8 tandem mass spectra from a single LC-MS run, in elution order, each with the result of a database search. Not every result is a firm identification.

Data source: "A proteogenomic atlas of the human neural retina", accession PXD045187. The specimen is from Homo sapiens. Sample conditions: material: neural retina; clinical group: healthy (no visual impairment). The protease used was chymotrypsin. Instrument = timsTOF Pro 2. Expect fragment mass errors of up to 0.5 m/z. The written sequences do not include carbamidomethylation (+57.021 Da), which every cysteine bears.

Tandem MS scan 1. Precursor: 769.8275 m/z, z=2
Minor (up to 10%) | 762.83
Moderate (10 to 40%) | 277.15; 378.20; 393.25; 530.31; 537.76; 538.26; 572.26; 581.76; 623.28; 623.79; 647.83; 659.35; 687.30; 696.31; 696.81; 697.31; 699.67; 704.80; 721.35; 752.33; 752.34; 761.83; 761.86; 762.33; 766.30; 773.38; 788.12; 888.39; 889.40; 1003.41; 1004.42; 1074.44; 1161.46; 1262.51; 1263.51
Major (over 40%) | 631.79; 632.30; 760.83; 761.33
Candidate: FETSADDNEHARF
Assignment confidence: near certain, 99%
Mass error: -1.9 ppm | Protein match: Amyloid beta precursor like protein 2 (APLP2, Q06481)
Marked peaks: 393.25 [y3] | 530.31 [y4] | 659.35 [y5] | 773.38 [y6] | 888.39 [y7] | 1003.41 [y8] | 1074.44 [y9] | 537.76 [y9^2] | 1161.46 [y10] | 1262.51 [y11] | 631.79 [y11^2] | 696.31 [y12^2] | 277.15 [b2] | 378.20 [b3] | 766.30 [b7] | 572.26 [y10-18^2] | 687.30 [b12^2 or y12-18^2] | 760.83 [prec-18^2] | 889.40 [y7 isotope] | 1004.42 [y8 isotope] | 1263.51 [y11 isotope]

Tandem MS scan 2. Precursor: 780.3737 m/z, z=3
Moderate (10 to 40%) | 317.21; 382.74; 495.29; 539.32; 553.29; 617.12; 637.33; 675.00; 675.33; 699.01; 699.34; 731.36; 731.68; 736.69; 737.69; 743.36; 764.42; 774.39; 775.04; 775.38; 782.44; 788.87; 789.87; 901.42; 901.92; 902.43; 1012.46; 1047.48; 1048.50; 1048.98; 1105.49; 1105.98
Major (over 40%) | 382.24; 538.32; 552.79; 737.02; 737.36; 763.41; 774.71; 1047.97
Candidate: RLMHPQPEDPAKESYQDANL
Assignment confidence: very likely, 90%
Mass error: -0.8 ppm | Protein match: S-arrestin (SAG, P10523)
Marked peaks: 317.21 [y3] | 788.87 [y14^2] | 901.42 [y16^2] | 538.32 [b4] | 763.41 [b6] | 382.24 [b6^2] | 495.29 [b8^2] | 552.79 [b9^2] | 1012.46 [b17^2] | 1047.97 [b18^2] | 699.01 [b18^3] | 737.02 [b19^3] | 774.71 [prec-18^3] | 539.32 [b4 isotope] | 764.42 [b6 isotope]

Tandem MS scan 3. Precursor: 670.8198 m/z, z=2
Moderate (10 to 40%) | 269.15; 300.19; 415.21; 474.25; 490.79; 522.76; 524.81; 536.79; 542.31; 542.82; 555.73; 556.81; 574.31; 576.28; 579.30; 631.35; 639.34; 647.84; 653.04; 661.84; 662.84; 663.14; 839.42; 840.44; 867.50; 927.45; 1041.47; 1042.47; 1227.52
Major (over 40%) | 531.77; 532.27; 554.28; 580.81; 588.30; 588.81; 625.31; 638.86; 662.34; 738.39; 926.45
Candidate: IGEDSTIARESY
Assignment confidence: near certain, 99%
Mass error: -0.4 ppm | Protein match: Synemin (SYNM, O15061)
Marked peaks: 269.15 [y2] | 554.28 [y4] | 625.31 [y5] | 738.39 [y6] | 839.42 [y7] | 926.45 [y8] | 1041.47 [y9] | 1227.52 [y11] | 300.19 [b3] | 415.21 [b4] | 536.79 [b10^2] | 474.25 [a5] | 661.84 [prec-18^2] | 1042.47 [y9 isotope]

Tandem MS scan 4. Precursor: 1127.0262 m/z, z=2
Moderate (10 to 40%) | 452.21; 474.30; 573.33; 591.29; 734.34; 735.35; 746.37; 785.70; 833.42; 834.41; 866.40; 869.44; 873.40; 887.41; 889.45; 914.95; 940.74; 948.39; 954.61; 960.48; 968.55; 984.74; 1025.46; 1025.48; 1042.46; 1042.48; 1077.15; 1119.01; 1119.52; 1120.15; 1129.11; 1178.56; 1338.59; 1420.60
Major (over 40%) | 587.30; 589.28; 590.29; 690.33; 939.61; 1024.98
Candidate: VASEEAFVKESKEETPGTEW
Assignment confidence: near certain, 99%
Mass error: -4.7 ppm | Protein match: Clathrin light chain B (CLTB, P09497)
Marked peaks: 589.28 [y5] | 690.33 [y6] | 948.39 [y8] | 1420.60 [y12] | 869.44 [y15^2] | 587.30 [b6] | 734.34 [b7] | 833.42 [b8] | 960.48 [b18^2] | 1024.98 [b19^2] | 474.30 [y4-18] | 834.41 [b8 isotope]

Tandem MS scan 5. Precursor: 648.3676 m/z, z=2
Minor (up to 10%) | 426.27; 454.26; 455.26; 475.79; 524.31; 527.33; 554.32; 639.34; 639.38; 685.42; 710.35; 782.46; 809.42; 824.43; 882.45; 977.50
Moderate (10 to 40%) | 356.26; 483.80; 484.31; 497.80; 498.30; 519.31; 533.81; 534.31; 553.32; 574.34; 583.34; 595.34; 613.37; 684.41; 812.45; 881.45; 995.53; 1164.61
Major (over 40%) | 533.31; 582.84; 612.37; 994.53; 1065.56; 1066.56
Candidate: GKAVQQPDGLAVL
Assignment confidence: near certain, 99%
Mass error: -3.0 ppm | Protein match: Carbonic anhydrase 2 (CA2, P00918)
Marked peaks: 684.41 [y7] | 812.45 [y8] | 356.26 [b4] | 484.31 [b5] | 612.37 [b6] | 824.43 [b8] | 881.45 [b9] | 994.53 [b10] | 497.80 [b10^2] | 1065.56 [b11] | 533.31 [b11^2] | 1164.61 [b12] | 582.84 [b12^2] | 454.26 [y5-18] | 595.34 [b6-17] | 977.50 [b10-17] | 524.31 [b11-18^2] | 639.38 [prec-18^2] | 613.37 [b6 isotope] | 685.42 [y7 isotope] | 882.45 [b9 isotope] | 995.53 [b10 isotope] | 1066.56 [b11 isotope]

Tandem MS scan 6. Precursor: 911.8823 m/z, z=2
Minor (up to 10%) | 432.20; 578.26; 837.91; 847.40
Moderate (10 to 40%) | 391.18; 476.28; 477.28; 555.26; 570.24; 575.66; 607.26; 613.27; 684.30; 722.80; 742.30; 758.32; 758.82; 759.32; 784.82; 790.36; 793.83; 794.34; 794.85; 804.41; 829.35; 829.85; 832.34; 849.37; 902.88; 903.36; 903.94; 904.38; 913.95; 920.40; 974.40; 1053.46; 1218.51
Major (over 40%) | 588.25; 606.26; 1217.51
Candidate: SSSESGAPEAAEEDPAAAF
Assignment confidence: very likely, 90%
Mass error: -2.2 ppm | Protein match: Clathrin light chain B (CLTB, P09497)
Marked peaks: 476.28 [y5] | 849.37 [y8] | 920.40 [y9] | 1217.51 [y12] | 391.18 [b4] | 606.26 [b7] | 832.34 [b9] | 974.40 [b11] | 588.25 [b7-18] | 578.26 [a7] | 902.88 [prec-18^2] | 607.26 [b7 isotope] | 1218.51 [y12 isotope]

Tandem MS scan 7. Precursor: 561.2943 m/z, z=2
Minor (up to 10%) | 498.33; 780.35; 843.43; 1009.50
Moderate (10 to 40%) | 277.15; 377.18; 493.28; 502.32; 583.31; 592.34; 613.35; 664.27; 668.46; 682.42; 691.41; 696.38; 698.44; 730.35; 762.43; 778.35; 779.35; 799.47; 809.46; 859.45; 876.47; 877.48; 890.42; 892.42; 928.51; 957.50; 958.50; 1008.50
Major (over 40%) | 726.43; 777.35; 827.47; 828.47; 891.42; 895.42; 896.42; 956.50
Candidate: LIDRDLTEF
Assignment confidence: near certain, 99%
Mass error: -2.1 ppm | Protein match: Reticulon-4 (RTN4, Q9NQC3)
Marked peaks: 780.35 [y6] | 895.42 [y7] | 1008.50 [y8] | 498.33 [b4] | 613.35 [b5] | 726.43 [b6] | 827.47 [b7] | 956.50 [b8] | 277.15 [y2-18] | 762.43 [y6-18] | 809.46 [b7-18] | 698.44 [a6] | 799.47 [a7] | 928.51 [a8] | 828.47 [b7 isotope] | 957.50 [b8 isotope] | 1009.50 [y8 isotope]

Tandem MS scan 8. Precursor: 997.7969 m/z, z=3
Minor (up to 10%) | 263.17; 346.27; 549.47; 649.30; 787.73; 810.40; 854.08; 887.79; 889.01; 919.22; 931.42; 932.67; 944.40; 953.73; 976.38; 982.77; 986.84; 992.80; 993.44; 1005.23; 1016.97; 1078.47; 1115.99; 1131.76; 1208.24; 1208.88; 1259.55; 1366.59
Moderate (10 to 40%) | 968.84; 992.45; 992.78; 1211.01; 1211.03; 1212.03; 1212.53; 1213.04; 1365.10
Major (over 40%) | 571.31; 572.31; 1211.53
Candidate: AGIVVDKPPSTM[Oxidation]QFEDDDHGPPAPPNPF
Assignment confidence: toss-up, 60%
Marked peaks: 263.17 [y2] | 571.31 [y5] | 1078.47 [b20^2] | 1211.53 [b23^2] | 1259.55 [b24^2] | 1365.10 [b26^2] | 1366.59 [y25-18^2] | 572.31 [y5 isotope]